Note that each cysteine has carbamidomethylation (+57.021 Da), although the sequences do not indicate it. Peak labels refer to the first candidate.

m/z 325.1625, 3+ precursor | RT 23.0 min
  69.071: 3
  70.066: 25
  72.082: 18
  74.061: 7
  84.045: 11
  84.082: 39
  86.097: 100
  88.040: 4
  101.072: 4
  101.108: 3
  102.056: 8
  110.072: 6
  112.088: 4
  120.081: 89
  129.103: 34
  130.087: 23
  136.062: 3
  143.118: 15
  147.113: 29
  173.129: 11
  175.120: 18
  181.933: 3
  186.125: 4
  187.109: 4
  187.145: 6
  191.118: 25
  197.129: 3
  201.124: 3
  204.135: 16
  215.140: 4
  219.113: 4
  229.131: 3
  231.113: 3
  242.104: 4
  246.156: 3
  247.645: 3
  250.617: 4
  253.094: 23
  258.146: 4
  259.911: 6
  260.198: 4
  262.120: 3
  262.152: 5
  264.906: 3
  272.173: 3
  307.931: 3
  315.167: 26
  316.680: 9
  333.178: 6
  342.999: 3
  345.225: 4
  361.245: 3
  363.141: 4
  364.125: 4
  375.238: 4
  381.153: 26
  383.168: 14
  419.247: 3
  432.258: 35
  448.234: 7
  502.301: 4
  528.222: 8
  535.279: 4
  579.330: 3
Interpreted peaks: 86.10 imm(L/I); 120.08 imm(F); 84.08 imm(K-NH3); 129.10 y1-H2O; 147.11 y1; 381.15 b3; 315.17 y3-H2O; 253.09 b2; 130.09 y1-NH3; 204.14 y2; 84.05 imm(E-H2O); 102.06 imm(E); 528.22 b4; 74.06 y1 2+; 110.07 imm(H); 333.18 y3; 88.04 a1; 101.07 imm(Q); 363.14 b3-H2O; 186.13 y2-H2O; 187.11 y2-NH3; 364.13 b3-NH3; 101.11 imm(K)
Peptide candidates:
* DHQFLEGK [almost certain, 99%]
Bonds covered: 6 of 7
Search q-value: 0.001
Source protein: NudC domain-containing protein 1 (NUDCD1, Q96RS6)

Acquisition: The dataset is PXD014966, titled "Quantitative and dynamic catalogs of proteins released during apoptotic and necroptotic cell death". The sample was obtained from Homo sapiens. Recorded for this sample: treatment: vehicle (DMSO); time: 7 h; method: label-free. Enzyme: trypsin. Fragmentation mode: HCD.